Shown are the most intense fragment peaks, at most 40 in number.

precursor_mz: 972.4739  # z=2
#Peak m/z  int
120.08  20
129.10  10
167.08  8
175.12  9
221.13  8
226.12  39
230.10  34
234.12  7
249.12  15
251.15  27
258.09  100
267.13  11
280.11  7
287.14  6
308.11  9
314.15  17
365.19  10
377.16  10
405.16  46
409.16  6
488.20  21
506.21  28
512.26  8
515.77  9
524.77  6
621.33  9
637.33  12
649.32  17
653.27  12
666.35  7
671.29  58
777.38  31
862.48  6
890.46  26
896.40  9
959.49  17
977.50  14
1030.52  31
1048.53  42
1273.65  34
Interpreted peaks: 267.13 (y2), 671.29 (y5), 896.40 (y7), 251.15 (b2), 365.19 (b3), 512.26 (b4), 649.32 (b5), 777.38 (b6), 890.46 (b7), 977.50 (b8), 1048.53 (b9), 524.77 (b9²⁺), 1273.65 (b11), 637.33 (b11²⁺), 249.12 (y2-H2O), 653.27 (y5-H2O), 959.49 (b8-H2O), 1030.52 (b9-H2O), 515.77 (b9-H2O²⁺), 621.33 (a5), 226.12 (internal PQ), 230.10 (internal PC[Carbamidomethyl]-CO), 258.09 (internal PC[Carbamidomethyl]), 280.11 (internal C[Carbamidomethyl]F-CO), 308.11 (internal C[Carbamidomethyl]F), 405.16 (internal PC[Carbamidomethyl]F), 409.16 (internal C[Carbamidomethyl]FT), 506.21 (internal PC[Carbamidomethyl]FT), 120.08 (immonium F)
Rank 1: LHNFHQLSAPQPC[Carbamidomethyl]FTF, good, 90%
Modified residues: carbamidomethylation on C13
Theoretical neutral mass: 1942.9148 Da
Precursor mass error: +9.5 ppm
Matched intensity: 86%
Cleavages seen: 10 of 15
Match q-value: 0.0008
From protein: Protein arginine N-methyltransferase 5 (PRMT5, O14744)
Taxon: Homo sapiens
Order not shown by the fragments: L1-H2, P10-Q11, P12-F14, T15-F16

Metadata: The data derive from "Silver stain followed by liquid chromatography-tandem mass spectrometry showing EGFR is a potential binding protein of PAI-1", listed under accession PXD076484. In terms of species, the sample is from Homo sapiens. Conditions of this sample: strain: Panc-1; material: pancreatic ductal adenocarcinoma cells; treatment: pull-down with bait Flag-PAI-1; extract: anti-Flag immunoprecipitate. Proteins were subjected to digestion with trypsin. Run on Q Exactive Plus, fragmented with HCD.